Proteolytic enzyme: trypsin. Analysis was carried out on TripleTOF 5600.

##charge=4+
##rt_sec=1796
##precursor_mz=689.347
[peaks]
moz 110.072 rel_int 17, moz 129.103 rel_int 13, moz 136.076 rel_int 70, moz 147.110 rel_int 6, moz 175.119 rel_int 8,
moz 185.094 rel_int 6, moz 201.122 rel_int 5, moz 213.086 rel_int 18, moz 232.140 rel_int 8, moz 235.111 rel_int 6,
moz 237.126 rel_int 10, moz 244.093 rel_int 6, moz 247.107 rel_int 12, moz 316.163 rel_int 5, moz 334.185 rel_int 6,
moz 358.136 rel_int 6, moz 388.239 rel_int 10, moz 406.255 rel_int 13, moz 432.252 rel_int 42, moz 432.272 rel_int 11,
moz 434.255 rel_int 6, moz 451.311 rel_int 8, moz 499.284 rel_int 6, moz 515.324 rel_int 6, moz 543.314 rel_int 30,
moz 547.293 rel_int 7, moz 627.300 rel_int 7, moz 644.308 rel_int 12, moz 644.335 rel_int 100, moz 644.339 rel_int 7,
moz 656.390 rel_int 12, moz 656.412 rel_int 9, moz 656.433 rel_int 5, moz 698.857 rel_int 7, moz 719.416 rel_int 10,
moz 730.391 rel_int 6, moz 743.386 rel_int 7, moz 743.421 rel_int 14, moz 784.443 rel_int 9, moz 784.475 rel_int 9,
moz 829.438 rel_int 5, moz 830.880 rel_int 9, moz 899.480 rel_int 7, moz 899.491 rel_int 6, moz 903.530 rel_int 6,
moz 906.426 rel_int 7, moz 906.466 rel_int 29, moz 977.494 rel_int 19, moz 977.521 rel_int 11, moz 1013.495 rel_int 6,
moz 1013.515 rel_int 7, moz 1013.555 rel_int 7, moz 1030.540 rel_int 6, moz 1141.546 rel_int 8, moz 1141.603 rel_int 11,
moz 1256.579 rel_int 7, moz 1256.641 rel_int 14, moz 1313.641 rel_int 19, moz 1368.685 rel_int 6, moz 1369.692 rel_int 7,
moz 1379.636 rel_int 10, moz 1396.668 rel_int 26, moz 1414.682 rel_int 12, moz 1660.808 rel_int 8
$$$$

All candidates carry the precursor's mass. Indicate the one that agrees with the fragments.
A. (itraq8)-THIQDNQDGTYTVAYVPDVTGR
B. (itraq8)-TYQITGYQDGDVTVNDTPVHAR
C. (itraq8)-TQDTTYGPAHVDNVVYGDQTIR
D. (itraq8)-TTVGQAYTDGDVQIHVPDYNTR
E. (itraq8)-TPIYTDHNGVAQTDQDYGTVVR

Pick A, (itraq8)-THIQDNQDGTYTVAYVPDVTGR. Ion matches (b and y): 17 for A, 2 for B, 2 for C, 2 for D and 2 for E.

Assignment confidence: very high
Interpreted peaks: 110.072 is H immonium | 136.076 is Y immonium | 175.119 is y1 | 185.094 is internal PD-28 | 201.122 is internal TV | 213.086 is internal PD | 232.140 is y2 | 244.093 is internal QD | 316.163 is y3-17 | 358.136 is internal QDN | 406.255 is b1 | 432.252 is y4 | 515.324 is a2 | 543.314 is b2 | 547.293 is y5 | 627.300 is y6-17 | 644.335 is y6 | 656.412 is b3 | 784.475 is b4 | 899.491 is b5 | 906.466 is y8 | 977.494 is y9 | 1013.515 is b6 | 1141.603 is b7 | 1256.641 is b8 | 1313.641 is b9 | 1396.668 is b10-18 | 1414.682 is b10 | 1660.808 is b12-18